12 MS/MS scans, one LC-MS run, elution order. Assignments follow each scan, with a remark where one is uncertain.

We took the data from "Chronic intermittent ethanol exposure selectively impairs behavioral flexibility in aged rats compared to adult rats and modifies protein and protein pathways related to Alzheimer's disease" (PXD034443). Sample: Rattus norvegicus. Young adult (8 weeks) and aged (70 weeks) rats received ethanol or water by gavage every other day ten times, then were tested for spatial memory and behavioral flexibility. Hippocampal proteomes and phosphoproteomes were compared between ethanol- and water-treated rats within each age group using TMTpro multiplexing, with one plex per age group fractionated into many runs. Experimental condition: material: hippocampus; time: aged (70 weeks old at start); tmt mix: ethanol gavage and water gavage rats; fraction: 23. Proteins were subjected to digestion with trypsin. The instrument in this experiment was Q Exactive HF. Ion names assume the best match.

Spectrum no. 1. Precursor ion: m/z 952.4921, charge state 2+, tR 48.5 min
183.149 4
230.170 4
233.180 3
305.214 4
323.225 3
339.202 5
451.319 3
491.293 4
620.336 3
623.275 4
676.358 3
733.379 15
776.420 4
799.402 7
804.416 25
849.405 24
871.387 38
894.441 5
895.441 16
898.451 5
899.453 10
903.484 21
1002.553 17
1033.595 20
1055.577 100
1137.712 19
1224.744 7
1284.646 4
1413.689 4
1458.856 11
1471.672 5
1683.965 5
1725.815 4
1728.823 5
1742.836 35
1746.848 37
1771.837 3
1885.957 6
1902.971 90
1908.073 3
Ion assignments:
  451.319 y1 +K(tmtpro)
  1033.595 y7
  1284.646 y10 +GGD(na)
  1413.689 y11 +E
  491.293 b1 +(tmtpro)-W
  620.336 b2 +E
  871.387 b5 +GGD(na)
  305.214 cleaved tag
Interpretation: (tmtpro)-WEGGDPGVSNQK(tmtpro) plus a sodium ion in place of a proton (+21.982 Da), site not determined (tentative, 40%)

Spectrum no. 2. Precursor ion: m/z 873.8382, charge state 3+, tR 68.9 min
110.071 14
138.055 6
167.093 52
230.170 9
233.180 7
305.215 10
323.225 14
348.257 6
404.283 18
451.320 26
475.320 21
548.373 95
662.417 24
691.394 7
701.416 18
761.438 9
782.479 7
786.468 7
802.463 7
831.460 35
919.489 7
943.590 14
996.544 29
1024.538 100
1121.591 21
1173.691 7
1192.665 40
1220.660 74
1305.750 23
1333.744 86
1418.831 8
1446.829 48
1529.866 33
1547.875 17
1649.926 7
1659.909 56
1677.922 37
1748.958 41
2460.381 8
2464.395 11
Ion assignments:
  451.320 y1 +K(tmtpro)
  548.373 y2 +P
  662.417 y3 +N
  943.590 y6 +APL
  1173.691 y8 +TE
  404.283 b1 +(tmtpro)-V
  475.320 b2 +A
  701.416 b4 +PE
  1024.538 b6 +EH(cam)
  1121.591 b7 +P
  1220.660 b8 +V
  1333.744 b9 +L
  1446.829 b10 +L
  1547.875 b11 +T
  1529.866 b11-18
  996.544 a6
  1192.665 a8
  1305.750 a9
  1418.831 a10
  110.071 imm(H)
  305.215 cleaved tag
Interpretation: (tmtpro)-VAPEEH(cam)PVLLTEAPLNPK(tmtpro) (fair, 70%)

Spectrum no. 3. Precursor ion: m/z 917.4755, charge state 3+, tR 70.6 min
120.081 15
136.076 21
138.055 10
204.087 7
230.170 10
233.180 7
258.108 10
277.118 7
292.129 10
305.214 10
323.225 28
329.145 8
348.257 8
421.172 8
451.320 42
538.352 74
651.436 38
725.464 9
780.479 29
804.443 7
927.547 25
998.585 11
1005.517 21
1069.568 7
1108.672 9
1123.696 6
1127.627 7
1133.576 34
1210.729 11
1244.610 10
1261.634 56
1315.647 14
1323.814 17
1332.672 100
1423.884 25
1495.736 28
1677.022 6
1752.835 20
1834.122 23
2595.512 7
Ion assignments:
  451.320 y1 +K(tmtpro)
  538.352 y2 +S
  651.436 y3 +I
  780.479 y4 +E
  927.547 y5 +F
  998.585 y6 +A
  1127.627 y7 +E
  804.443 b5
  1005.517 b7 +NS
  1133.576 b8 +Q
  1261.634 b9 +Q
  1332.672 b10 +A
  1495.736 b11 +Y
  1752.835 b13 +QE
  1244.610 b9-17
  1315.647 b10-17
  258.108 int(QE)
  277.118 int(FE)
  292.129 int(YQ)
  329.145 int(QEA)
  421.172 int(YQE)
  120.081 imm(F)
  136.076 imm(Y)
  305.214 cleaved tag
Interpretation: (tmtpro)-Q(-nh3)TTVSNSQQAYQEAFEISK(tmtpro) (tentative, 40%); alternatively (tmtpro)-QTTVSN(-nh3)SQQAYQEAFEISK(tmtpro) (speculative, 25%)

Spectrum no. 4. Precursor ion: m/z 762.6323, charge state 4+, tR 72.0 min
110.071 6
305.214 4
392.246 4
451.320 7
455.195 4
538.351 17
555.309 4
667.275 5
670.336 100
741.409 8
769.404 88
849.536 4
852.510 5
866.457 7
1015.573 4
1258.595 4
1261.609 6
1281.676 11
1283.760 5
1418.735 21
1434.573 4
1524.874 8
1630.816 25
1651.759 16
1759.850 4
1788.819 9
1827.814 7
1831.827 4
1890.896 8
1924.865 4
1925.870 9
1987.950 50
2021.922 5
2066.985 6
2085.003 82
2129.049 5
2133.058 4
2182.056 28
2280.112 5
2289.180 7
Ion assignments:
  451.320 y1 +K(tmtpro)
  538.351 y2 +S
  852.510 y5 +SNI
  1015.573 y6 +Y
  1630.816 y11
  1759.850 y12 +E
  1890.896 y13 +M
  1987.950 y14 +P
  2085.003 y15 +P
  2182.056 y16 +P
  392.246 b1 +(tmtpro)-S
  555.309 b2 +Y
  670.336 b3 +D
  769.404 b4 +V
  866.457 b5 +P
  1651.759 b12
  1788.819 b13 +H
  2066.985 y15-18
  741.409 a4
  455.195 int(PPME)
  110.071 imm(H)
  305.214 cleaved tag
Interpretation: (tmtpro)-SYDVPPPPMEPDHPFYSNISK(tmtpro), carrying a sodium ion in place of a proton (+21.982 Da) at an undetermined site (good, 90%)

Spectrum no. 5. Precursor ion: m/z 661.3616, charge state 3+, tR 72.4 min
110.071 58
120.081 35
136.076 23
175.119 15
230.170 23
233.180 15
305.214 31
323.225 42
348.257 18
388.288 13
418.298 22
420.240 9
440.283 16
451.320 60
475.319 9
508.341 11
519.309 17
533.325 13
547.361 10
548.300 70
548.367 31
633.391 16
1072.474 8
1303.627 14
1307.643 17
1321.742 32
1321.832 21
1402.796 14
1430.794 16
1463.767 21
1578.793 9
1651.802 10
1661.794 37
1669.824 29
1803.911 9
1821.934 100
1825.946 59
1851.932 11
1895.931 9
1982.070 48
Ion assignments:
  451.320 y1 +K(tmtpro)
  508.341 y2 +G
  1463.767 y11
  1578.793 y12 +D
  519.309 b2 +(tmtpro)-VD
  1982.070 p
  136.076 imm(Y)
  305.214 cleaved tag
Interpretation: (tmtpro)-VDYGGVTVDELGK(tmtpro) plus a sodium ion in place of a proton (+21.982 Da), site not determined (speculative, 25%)

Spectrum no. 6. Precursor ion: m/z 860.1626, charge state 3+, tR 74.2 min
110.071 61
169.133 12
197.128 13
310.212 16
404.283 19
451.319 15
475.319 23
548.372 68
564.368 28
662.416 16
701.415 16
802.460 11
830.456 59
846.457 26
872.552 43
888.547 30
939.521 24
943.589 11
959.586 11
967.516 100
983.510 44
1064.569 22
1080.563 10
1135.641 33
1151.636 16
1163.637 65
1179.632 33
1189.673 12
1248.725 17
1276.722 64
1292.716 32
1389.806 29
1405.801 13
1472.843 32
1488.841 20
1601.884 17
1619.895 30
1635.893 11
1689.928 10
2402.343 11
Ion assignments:
  451.319 y1 +K(tmtpro)
  548.372 y2 +P
  662.416 y3 +N
  888.547 y5 +P(ox)L
  959.586 y6 +A
  1189.673 y8 +TE
  404.283 b1 +(tmtpro)-V
  475.319 b2 +A
  701.415 b4 +PE
  830.456 b5 +E
  967.516 b6 +H
  1064.569 b7 +P
  1163.637 b8 +V
  1276.722 b9 +L
  1389.806 b10 +L
  1619.895 b12 +TE
  1472.843 b11-18
  1601.884 b12-18
  802.460 a5
  939.521 a6
  1135.641 a8
  1248.725 a9
  169.133 int(PV-28)
  197.128 int(PV)
  310.212 int(PVL)
  110.071 imm(H)
Interpretation: (tmtpro)-VAPEEHPVLLTEAP(ox)LNPK(tmtpro) (tentative, 60%)

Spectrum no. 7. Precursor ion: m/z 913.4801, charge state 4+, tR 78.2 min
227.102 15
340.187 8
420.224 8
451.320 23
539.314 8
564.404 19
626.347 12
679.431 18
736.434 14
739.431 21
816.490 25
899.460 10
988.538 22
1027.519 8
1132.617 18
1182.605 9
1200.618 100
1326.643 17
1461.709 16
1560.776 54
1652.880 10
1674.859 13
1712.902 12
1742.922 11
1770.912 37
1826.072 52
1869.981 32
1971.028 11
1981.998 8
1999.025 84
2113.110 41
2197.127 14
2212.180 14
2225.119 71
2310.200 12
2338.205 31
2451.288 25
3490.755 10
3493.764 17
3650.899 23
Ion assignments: no assignments
Interpretation: no reliable match

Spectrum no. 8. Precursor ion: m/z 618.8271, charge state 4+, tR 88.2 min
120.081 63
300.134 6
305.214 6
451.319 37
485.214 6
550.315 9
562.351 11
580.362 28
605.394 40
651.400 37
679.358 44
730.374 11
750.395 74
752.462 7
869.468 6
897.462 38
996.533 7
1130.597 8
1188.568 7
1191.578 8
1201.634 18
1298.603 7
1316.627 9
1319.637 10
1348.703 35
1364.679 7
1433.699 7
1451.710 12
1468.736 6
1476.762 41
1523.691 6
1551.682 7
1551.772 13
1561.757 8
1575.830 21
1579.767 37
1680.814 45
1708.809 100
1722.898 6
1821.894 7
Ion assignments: no assignments
Interpretation: no reliable match

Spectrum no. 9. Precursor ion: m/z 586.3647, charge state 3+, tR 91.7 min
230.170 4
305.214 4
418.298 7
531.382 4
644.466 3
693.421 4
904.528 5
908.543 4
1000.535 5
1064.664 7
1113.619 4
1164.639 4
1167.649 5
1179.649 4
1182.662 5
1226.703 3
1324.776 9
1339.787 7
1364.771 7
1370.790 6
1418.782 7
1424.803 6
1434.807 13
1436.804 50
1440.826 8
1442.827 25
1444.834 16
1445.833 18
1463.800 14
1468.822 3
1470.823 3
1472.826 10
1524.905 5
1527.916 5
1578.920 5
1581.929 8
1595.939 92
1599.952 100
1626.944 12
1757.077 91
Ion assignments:
  693.421 y4
  1000.535 y7 +GLD(na)
  1113.619 y8 +L
  1226.703 y9 +L
  1339.787 y10 +L
  418.298 b1 +(tmtpro)-I
  531.382 b2 +L
  644.466 b3 +L
  1064.664 b7
  1757.077 p
  305.214 cleaved tag
Interpretation: (tmtpro)-ILLLGLDNAGK(tmtpro), carrying a sodium ion in place of a proton (+21.982 Da) at an undetermined site (speculative, 35%)

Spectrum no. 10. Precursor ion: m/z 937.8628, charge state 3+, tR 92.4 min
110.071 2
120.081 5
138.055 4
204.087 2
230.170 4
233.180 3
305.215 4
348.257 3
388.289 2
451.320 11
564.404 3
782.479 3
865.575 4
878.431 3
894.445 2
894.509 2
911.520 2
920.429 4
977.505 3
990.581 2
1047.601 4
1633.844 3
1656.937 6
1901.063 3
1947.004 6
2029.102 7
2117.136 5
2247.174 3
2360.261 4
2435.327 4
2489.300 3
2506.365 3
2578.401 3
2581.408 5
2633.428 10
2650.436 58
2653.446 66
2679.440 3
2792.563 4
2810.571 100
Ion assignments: no assignments
Interpretation: unknown

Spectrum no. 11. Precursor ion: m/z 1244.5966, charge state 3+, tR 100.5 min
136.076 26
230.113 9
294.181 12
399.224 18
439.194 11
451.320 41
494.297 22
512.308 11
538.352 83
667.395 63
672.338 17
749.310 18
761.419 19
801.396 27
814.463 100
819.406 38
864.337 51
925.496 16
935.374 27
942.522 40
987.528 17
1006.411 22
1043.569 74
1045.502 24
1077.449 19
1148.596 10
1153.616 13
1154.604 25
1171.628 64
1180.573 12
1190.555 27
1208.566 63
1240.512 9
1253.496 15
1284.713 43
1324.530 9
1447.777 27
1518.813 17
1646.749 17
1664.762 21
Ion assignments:
  451.320 y1 +K(tmtpro)
  538.352 y2 +S
  667.395 y3 +E
  814.463 y4 +F
  942.522 y5 +Q
  1043.569 y6 +T
  1171.628 y7 +Q
  1284.713 y8 +I
  1447.777 y9 +Y
  1518.813 y10 +A
  399.224 b4
  512.308 b5 +I
  672.338 b6 +C(cam)
  819.406 b7 +F
  1045.502 b9 +PE
  1208.566 b10 +Y
  1664.762 b15
  925.496 y5-17
  1153.616 y7-18
  1154.604 y7-17
  494.297 b5-18
  801.396 b7-18
  1190.555 b10-18
  1646.749 b15-18
  1180.573 a10
  230.113 int(QT)
  136.076 imm(Y)
Interpretation: SPLTIC(cam)FPEYPGSNTYEDAAAYIQTQFESK(tmtpro) (firm, 99%)

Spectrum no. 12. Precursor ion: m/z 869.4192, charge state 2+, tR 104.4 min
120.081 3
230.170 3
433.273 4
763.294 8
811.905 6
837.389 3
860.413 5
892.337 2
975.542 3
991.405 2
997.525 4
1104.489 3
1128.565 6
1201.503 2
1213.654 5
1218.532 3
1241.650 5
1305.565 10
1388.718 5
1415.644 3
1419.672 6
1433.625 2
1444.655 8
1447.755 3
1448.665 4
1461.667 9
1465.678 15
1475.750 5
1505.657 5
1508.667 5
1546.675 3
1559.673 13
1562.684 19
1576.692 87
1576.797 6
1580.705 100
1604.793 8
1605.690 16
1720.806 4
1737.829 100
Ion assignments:
  892.337 y7
  991.405 y8 +V
  1104.489 y9 +L
  1218.532 y10 +N
  1305.565 y11 +S
  433.273 b1 +(tmtpro)-Q
  997.525 b6
  1128.565 b7 +M
  1241.650 b8 +I
  1388.718 b9 +F
  1475.750 b10 +S
  1604.793 b11 +E
  1201.503 y10-17
  1213.654 a8
  1447.755 a10
  1576.797 a11
  860.413 p-18^2
  1737.829 p
  120.081 imm(F)
Interpretation: (tmtpro)-QSNLVEMIFSED, carrying a sodium ion in place of a proton (+21.982 Da) at an undetermined site (tentative, 40%)